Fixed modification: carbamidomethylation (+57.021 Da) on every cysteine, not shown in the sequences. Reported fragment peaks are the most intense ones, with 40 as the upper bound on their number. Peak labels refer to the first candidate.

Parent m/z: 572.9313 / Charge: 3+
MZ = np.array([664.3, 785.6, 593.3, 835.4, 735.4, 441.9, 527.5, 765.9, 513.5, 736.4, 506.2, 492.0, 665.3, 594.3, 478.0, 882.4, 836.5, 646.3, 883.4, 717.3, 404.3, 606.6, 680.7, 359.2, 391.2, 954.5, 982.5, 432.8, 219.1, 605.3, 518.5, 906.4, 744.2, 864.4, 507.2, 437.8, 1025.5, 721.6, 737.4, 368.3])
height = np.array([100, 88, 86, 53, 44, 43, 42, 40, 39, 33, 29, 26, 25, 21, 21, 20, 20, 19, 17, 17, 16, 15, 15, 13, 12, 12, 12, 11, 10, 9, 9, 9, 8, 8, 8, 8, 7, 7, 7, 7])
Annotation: 391.2 y3+ +DKE | 506.2 y4+ +D | 593.3 y5+ +S | 664.3 y6+ +A | 735.4 y7+ +A | 368.3 y7++ | 882.4 y8+ +F | 441.9 y8++ | 744.2 y13++ | 359.2 b3+ +VMK | 835.4 b7+ | 982.5 b8+ +F | 492.0 b8++ | 527.5 b9++ +A | 606.6 b11++ +AS | 721.6 b13++ +DD | 785.6 b14++ +K | 646.3 y6-H2O+ | 717.3 y7-H2O+ | 864.4 y8-H2O+ | 432.8 y8-H2O++ | 1025.5 a9+ | 507.2 y4+ M+1 | 594.3 y5+ M+1 | 665.3 y6+ M+1 | 836.5 b7+ M+1
Candidates, best first:
#1 VMKDDFVFAASDDKE (prob. 99%)
Theoretical neutral mass: 1715.7713 Da
Mass error: +0.5 ppm
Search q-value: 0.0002
Species: Schizosaccharomyces pombe
Residues the ladder does not order: V1-M2, D4-V7

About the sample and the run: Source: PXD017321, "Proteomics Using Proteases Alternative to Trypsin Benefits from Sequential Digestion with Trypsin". The sample derives from Schizosaccharomyces pombe OY26. Instrument: LTQ Orbitrap Elite, CID. MS2 resolution: low (0.5 m/z tolerance).